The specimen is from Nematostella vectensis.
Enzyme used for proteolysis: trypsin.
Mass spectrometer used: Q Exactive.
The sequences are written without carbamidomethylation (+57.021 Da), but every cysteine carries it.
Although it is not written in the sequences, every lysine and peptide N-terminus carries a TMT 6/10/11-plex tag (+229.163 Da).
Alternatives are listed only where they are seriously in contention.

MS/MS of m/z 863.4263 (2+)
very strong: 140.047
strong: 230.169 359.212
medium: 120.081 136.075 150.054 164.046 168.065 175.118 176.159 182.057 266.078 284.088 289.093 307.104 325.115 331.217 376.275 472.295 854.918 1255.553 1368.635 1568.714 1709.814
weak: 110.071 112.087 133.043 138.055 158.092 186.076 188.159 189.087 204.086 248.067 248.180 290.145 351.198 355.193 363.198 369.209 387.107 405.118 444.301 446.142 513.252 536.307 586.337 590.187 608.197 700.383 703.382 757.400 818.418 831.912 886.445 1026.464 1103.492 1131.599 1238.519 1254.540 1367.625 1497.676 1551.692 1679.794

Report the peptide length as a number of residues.
Residue count: 13.

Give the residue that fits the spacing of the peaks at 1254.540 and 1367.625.
A difference of 113.085 is observed; it matches leucine or isoleucine (L/I), residue mass 113.084.

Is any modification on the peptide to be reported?
No, there is none to report.

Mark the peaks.
175.118 [y1 +R], 363.198 [y3 +ST], 1026.464 [y9], 1254.540 [y11 +NN], 1367.625 [y12 +I], 359.212 [b1 +E], 472.295 [b2 +I], 586.337 [b3 +N], 700.383 [b4 +N], 757.400 [b5 +G], 886.445 [b6 +E], 1103.492 [b8 +GC], 158.092 [y1-NH3], 331.217 [a1], 444.301 [a2], 112.087 [immonium R-NH3], 120.081 [immonium F], 133.043 [immonium C(cam)], 230.169 [cleaved tag]

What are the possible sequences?
EINNGEGCFISTR (confident, 99%)

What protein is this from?
Endoplasmic reticulum-Golgi intermediate compartment protein 1 (NEMVEDRAFT_v1g238170, A7RGX6), residues 106 to 118.

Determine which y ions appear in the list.
y1, y3, y9, y11 and y12.

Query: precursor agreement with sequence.
Calc. m/z 863.4250, error +1.5 ppm.

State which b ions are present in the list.
b1, b2, b3, b4, b5, b6 and b8.